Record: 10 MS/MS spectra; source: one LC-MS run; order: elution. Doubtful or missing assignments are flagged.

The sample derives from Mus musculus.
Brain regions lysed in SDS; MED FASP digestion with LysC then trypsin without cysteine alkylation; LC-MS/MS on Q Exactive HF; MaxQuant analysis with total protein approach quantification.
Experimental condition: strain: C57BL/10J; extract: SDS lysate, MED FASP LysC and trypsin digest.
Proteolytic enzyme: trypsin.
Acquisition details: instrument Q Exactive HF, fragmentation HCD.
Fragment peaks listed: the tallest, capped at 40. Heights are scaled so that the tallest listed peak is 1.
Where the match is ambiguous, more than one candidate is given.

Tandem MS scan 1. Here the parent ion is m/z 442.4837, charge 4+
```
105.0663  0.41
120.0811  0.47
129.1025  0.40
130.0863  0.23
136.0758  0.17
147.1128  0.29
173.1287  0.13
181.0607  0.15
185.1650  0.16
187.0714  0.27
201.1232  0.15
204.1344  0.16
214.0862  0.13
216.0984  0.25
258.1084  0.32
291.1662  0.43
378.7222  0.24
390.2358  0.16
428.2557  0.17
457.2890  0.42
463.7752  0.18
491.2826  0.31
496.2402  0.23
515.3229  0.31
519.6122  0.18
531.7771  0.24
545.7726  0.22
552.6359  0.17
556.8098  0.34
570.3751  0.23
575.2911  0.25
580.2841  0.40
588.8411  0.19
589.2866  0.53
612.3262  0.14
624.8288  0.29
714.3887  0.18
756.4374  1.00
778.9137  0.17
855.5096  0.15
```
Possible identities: {"GRGENYRGTVSVTVSGK": "99%"}
Marked peaks:
m/z 589.2866: b(11) 2+
m/z 291.1662: y(3)
m/z 129.1025: y(1)-H2O
m/z 580.2841: b(11)-H2O 2+
m/z 491.2826: y(5)
m/z 147.1128: y(1)
m/z 496.2402: b(9) 2+
m/z 130.0863: y(1)-NH3
m/z 545.7726: b(10) 2+
m/z 136.0758: immonium Y
m/z 390.2358: y(4)
m/z 204.1344: y(2)

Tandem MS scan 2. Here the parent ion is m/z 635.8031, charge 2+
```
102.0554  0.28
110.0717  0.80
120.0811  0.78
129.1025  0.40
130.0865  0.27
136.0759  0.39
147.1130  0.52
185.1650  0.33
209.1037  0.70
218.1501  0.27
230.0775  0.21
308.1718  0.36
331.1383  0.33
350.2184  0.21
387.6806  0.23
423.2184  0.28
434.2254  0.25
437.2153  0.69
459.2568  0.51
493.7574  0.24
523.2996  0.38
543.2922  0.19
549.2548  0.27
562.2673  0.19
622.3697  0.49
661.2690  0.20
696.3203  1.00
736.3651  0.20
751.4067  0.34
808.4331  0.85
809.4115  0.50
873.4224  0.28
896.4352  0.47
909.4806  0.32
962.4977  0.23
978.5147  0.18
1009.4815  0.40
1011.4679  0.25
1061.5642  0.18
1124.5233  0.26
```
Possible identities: {"FNSGNRWFDK": "90%"}
Marked peaks:
m/z 120.0811: immonium F
m/z 147.1130: y(1)
m/z 129.1025: y(1)-H2O
m/z 1009.4815: b(8)
m/z 331.1383: b(3)-H2O
m/z 130.0865: y(1)-NH3
m/z 562.2673: y(9) 2+
Probable second peptide in the scan: VLHEAEGHIVTCETNTGEVYRGK (4+), giving b(3) 350.2184, y(4) 523.2996, y(5) 622.3697, b(7) 736.3651, y(6) 751.4067, y(7) 808.4331, b(8) 873.4224, y(8) 909.4806

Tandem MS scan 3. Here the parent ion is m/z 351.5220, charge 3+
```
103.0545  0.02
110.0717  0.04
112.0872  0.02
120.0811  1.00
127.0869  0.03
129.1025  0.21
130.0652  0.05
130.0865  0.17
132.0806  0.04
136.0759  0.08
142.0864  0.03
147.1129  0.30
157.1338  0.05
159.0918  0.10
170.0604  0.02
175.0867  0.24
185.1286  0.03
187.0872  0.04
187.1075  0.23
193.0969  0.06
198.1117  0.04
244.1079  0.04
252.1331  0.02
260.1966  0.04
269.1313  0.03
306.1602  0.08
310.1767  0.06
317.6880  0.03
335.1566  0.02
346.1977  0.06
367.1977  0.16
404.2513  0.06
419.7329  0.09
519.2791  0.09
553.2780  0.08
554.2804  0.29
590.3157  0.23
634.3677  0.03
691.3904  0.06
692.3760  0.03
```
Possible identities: {"DVFGPRFSK": "98%"}
Marked peaks:
m/z 120.0811: immonium F
m/z 147.1129: y(1)
m/z 187.1075: a(2)
m/z 129.1025: y(1)-H2O
m/z 130.0865: y(1)-NH3
m/z 419.7329: y(7) 2+
m/z 691.3904: y(6)
m/z 346.1977: y(6) 2+
m/z 634.3677: y(5)
m/z 317.6880: y(5) 2+
m/z 112.0872: immonium R-NH3

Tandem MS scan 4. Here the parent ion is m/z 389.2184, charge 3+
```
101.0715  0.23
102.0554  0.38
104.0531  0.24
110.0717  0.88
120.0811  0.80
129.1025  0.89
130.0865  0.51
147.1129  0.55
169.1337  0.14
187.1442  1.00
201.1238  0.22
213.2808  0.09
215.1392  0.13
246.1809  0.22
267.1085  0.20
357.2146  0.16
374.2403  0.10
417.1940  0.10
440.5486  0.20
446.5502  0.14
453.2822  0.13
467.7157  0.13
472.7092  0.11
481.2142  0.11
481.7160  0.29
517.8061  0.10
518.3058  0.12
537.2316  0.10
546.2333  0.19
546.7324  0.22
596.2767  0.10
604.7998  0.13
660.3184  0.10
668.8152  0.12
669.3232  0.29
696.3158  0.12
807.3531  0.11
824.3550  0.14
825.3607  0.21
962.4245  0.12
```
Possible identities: {"MEVYRLGGIK": "90%"}
Marked peaks:
m/z 129.1025: y(1)-H2O
m/z 147.1129: y(1)
m/z 130.0865: y(1)-NH3
m/z 102.0554: immonium E
m/z 104.0531: immonium M
m/z 357.2146: y(4)-NH3
m/z 453.2822: y(8) 2+
m/z 518.3058: y(9) 2+ M+1
m/z 517.8061: y(9) 2+
m/z 374.2403: y(4)

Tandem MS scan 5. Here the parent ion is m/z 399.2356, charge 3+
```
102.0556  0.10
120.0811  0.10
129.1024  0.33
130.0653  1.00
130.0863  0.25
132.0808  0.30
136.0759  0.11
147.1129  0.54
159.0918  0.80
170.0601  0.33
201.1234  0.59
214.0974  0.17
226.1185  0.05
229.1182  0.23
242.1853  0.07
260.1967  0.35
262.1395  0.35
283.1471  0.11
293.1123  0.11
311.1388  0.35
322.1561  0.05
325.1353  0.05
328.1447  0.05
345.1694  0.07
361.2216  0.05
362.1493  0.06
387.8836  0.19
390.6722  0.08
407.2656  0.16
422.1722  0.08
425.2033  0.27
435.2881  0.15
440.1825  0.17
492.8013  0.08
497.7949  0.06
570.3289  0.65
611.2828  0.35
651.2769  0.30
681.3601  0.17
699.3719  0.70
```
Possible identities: {"NPDLRIAQLR": "60%", "LSTSRDFKIK picked at isotope +1": "10%"}
Marked peaks under the best match:
m/z 435.2881: y(7) 2+
m/z 492.8013: y(8) 2+
m/z 361.2216: y(9) 3+

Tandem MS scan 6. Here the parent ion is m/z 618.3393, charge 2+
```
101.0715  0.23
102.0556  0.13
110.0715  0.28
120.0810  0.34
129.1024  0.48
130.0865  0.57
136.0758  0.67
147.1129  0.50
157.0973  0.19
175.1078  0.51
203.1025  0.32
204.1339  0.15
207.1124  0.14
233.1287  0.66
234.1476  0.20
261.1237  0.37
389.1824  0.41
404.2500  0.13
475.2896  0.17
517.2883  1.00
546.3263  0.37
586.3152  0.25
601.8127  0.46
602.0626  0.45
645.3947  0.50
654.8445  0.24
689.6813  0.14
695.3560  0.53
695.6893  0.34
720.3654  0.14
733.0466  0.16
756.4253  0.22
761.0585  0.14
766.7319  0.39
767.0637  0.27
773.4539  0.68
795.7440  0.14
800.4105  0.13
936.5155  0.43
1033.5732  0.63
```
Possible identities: {"TTPYQVAAGISK": "99%"}
Marked peaks:
m/z 517.2883: y(10) 2+
m/z 773.4539: y(8)
m/z 136.0758: immonium Y
m/z 233.1287: internal-PY-CO
m/z 1033.5732: y(10)
m/z 130.0865: y(1)-NH3
m/z 175.1078: a(2)
m/z 147.1129: y(1)
m/z 645.3947: y(7)
m/z 129.1024: y(1)-H2O
m/z 936.5155: y(9)
m/z 389.1824: internal-PYQ
m/z 261.1237: internal-PY
m/z 546.3263: y(6)
m/z 203.1025: b(2)
m/z 101.0715: immonium Q
m/z 756.4253: y(8)-NH3
m/z 234.1476: y(2)
m/z 475.2896: y(5)
m/z 404.2500: y(4)

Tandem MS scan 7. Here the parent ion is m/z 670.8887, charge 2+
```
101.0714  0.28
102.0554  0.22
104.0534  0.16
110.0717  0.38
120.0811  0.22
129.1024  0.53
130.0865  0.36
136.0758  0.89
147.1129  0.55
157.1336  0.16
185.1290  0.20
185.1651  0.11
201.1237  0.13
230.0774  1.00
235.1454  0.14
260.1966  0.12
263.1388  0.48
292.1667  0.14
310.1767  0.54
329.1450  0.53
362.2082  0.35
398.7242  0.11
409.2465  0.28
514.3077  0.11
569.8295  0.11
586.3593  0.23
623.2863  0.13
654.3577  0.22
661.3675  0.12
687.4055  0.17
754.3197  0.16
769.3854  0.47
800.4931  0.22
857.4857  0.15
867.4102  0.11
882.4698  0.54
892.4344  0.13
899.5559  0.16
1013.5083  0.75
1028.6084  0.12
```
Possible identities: {"LAQEVLTPTQIK": "90%"}
Marked peaks:
m/z 147.1129: y(1)
m/z 329.1450: internal-AQE
m/z 129.1024: y(1)-H2O
m/z 130.0865: y(1)-NH3
m/z 101.0714: immonium Q
m/z 586.3593: y(5)
m/z 800.4931: y(7)
m/z 102.0554: immonium E
m/z 185.1290: b(2)
m/z 687.4055: y(6)
m/z 157.1336: a(2)
m/z 899.5559: y(8)
m/z 260.1966: y(2)
m/z 1028.6084: y(9)
m/z 569.8295: y(10)-H2O 2+

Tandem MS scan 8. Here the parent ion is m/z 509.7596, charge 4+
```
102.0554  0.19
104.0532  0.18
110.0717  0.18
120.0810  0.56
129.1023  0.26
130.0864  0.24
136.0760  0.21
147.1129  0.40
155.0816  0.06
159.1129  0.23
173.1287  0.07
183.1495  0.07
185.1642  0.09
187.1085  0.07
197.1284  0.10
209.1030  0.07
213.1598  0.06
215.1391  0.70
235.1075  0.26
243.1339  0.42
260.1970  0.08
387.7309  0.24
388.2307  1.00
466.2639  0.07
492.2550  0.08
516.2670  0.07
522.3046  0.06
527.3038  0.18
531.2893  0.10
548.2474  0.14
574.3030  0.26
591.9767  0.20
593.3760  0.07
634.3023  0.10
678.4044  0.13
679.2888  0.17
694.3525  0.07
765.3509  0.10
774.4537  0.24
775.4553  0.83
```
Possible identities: {"DFERMPLSEASDRELLK": "90%"}
Marked peaks:
m/z 120.0810: immonium F
m/z 147.1129: y(1)
m/z 574.3030: y(10) 2+
m/z 129.1023: y(1)-H2O
m/z 235.1075: a(2)
m/z 130.0864: y(1)-NH3
m/z 591.9767: y(15) 3+
m/z 102.0554: immonium E
m/z 104.0532: immonium M
m/z 679.2888: b(5)
m/z 548.2474: b(4)
m/z 260.1970: y(2)
m/z 466.2639: y(8) 2+

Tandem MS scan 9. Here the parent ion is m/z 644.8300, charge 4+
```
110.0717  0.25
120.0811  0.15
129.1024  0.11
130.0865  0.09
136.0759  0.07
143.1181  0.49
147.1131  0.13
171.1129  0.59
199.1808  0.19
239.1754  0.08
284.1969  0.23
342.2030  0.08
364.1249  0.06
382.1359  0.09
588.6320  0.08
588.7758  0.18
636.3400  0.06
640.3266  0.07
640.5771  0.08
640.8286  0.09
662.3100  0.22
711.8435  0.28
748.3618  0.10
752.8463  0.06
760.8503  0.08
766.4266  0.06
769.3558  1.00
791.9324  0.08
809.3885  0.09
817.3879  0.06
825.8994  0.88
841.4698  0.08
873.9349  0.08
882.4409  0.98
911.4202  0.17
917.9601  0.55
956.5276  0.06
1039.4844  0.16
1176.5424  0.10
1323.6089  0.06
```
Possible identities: {"EDHPWMVVEGIRQTEHTLTGLK": "60%"}
Marked peaks:
m/z 110.0717: immonium H
m/z 147.1131: y(1)
m/z 129.1024: y(1)-H2O
m/z 130.0865: y(1)-NH3
m/z 640.8286: parent-NH3 4+ M+1
m/z 382.1359: b(3)
m/z 640.5771: parent-NH3 4+
m/z 791.9324: y(14) 2+
m/z 841.4698: y(15) 2+
m/z 640.3266: parent-H2O 4+
m/z 364.1249: b(3)-H2O
m/z 956.5276: y(17) 2+

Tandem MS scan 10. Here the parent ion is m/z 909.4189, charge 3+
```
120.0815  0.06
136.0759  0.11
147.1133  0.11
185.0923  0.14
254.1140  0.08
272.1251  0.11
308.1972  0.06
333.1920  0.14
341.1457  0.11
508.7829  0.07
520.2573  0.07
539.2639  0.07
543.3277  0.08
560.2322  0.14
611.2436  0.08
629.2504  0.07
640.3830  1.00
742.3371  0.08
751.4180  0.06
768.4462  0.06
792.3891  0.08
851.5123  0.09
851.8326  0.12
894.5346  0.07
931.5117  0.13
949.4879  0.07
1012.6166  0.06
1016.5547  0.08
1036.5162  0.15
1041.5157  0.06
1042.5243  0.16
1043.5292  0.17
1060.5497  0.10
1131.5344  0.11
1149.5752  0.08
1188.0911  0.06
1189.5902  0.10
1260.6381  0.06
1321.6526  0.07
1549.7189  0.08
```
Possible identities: {"[Acetyl]-AASSNSSLSGSSVSSDAEEYQPPIWK": "99%"}
Marked peaks:
m/z 640.3830: y(5)
m/z 1043.5292: y(8)-NH3
m/z 185.0923: b(2)
m/z 333.1920: y(2)
m/z 560.2322: b(6)
m/z 931.5117: y(7)
m/z 136.0759: immonium Y
m/z 341.1457: b(4)-H2O
m/z 272.1251: b(3)
m/z 147.1133: y(1)
m/z 1189.5902: y(9)
m/z 1060.5497: y(8)
m/z 742.3371: b(8)-H2O
m/z 543.3277: y(4)
m/z 254.1140: b(3)-H2O
m/z 1549.7189: y(13)
m/z 629.2504: b(7)-H2O
m/z 768.4462: y(6)
m/z 751.4180: y(6)-NH3
m/z 308.1972: internal-PPI
m/z 1260.6381: y(10)